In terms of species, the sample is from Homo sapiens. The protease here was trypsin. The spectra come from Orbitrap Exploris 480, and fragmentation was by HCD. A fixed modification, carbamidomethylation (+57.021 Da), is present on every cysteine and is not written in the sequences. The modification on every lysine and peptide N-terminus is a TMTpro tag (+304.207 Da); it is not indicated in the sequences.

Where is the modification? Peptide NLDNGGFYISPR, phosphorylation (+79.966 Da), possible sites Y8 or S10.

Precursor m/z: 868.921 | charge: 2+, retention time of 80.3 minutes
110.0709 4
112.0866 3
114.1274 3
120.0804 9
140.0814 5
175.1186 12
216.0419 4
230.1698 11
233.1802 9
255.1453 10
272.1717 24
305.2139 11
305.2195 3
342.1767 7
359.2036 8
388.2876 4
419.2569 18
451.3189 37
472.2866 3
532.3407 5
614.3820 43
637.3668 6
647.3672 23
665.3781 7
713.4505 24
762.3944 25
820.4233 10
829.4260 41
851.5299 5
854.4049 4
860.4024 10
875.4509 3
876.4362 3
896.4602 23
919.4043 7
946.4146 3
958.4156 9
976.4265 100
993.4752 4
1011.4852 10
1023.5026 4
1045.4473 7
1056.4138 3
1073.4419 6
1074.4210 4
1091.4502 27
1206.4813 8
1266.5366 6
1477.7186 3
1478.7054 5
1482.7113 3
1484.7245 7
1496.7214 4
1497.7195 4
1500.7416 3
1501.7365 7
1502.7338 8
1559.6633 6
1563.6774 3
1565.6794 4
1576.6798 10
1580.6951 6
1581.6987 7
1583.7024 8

ion(s): y3+ at 359.2036 and y4+ at 472.2866 | fits: Y8 | does not fit: S10. The modification is placed on Y8, which gives NLDNGGFY(+79.97)ISPR.

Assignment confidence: 99%
What each peak is: y8+ = 976.43, y2+ = 272.17, b3+ = 647.37, b1+ = 419.26, y1+ = 175.12, whole tag = 305.21, precursor-NH3++ = 860.40, y2-NH3+ = 255.15, Imm-F = 120.08, y8-H2O+ = 958.42, y3+ = 359.20, y7+ = 919.40, y3-NH3+ = 342.18, y9-NH3+ = 1073.44, b2+ = 532.34, Imm-Y(ph) = 216.04, b6+ = 875.45, y4+ = 472.29, Imm-R-NH3 = 112.09